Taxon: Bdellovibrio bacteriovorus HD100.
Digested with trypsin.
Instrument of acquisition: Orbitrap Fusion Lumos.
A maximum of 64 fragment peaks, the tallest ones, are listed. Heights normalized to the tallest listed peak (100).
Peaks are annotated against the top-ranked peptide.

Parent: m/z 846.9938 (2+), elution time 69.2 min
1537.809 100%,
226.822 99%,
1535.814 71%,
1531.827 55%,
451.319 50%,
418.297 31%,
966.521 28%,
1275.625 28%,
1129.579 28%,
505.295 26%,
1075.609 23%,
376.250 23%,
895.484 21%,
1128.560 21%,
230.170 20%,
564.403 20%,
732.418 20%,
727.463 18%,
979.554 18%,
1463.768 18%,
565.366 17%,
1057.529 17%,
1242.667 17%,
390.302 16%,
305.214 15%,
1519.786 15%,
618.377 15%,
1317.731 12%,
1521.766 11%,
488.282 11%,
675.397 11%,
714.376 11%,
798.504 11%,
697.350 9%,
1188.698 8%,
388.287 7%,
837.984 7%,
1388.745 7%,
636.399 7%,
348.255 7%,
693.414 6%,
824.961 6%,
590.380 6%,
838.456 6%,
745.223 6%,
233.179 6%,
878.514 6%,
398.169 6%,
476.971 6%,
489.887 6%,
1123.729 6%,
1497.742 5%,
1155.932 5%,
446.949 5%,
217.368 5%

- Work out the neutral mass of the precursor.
  Neutral mass: 1691.973 Da; formula: (m/z − 1.00728) × 2.

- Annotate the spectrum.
  451.319	y1
564.403	y2
727.463	y3
798.504	y4
1075.609	y7
1188.698	y8
1317.731	y9
376.250	b1
505.295	b2
618.377	b3
675.397	b4
732.418	b5
895.484	b6
966.521	b7
1129.579	b8
1242.667	b9
348.255	a1
590.380	a3
837.984	precursor-H2O++
398.169	int(YAY)
305.214	whole tag

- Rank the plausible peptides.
  * (tmtpro)-AELGGYAYIK(tmtpro) | 99%

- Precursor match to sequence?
  The computed m/z is 846.9945; the error is therefore -0.8 ppm.